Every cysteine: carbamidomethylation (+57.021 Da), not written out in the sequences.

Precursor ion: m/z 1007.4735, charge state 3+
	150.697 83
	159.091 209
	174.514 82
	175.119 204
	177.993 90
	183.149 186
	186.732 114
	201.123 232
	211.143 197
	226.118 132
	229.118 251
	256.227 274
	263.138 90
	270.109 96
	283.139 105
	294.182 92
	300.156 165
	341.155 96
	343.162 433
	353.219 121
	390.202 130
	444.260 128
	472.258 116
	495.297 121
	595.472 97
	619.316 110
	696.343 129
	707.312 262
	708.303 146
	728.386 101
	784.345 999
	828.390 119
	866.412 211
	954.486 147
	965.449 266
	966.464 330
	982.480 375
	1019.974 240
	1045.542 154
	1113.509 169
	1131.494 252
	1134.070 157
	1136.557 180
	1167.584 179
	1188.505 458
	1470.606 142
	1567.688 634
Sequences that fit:
#1 DINWPLGWPIGGFPGPQGPYYCGTGADK | 0.55
#2 EVNWPLGWPIGGFPGPQGPYYCGTGADK | 0.35
The evidence is split between these peptides.
Observed mass: 3019.399 Da
Fragment ions (top candidate): y4 = 390.202, y7 +CGT = 708.303, y10 +PYY = 1131.494, y11 +G = 1188.505, y13++ +PQ = 707.312, y15 +PG = 1567.688, y15++ = 784.345, y20++ = 1019.974, b2 +DI = 229.118, b3 +N = 343.162, b8 = 982.480, b8-NH3 = 965.449, a2 = 201.123, a8 = 954.486, int PL-CO = 183.149, int PL = 211.143, int PQ = 226.118, int GPQ = 283.139, int PIGGF = 472.258, W immonium = 159.091

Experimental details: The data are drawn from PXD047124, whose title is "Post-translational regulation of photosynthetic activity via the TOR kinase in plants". Sample species: Nicotiana benthamiana. Experimental condition: material: leaf; treatment: biotin labelling; time: 2 h; extract: streptavidin enrichment of biotinylated proteins. Digestion of the proteins employed trypsin. The peptide ions were fragmented by HCD; the mass spectrometer was Q Exactive.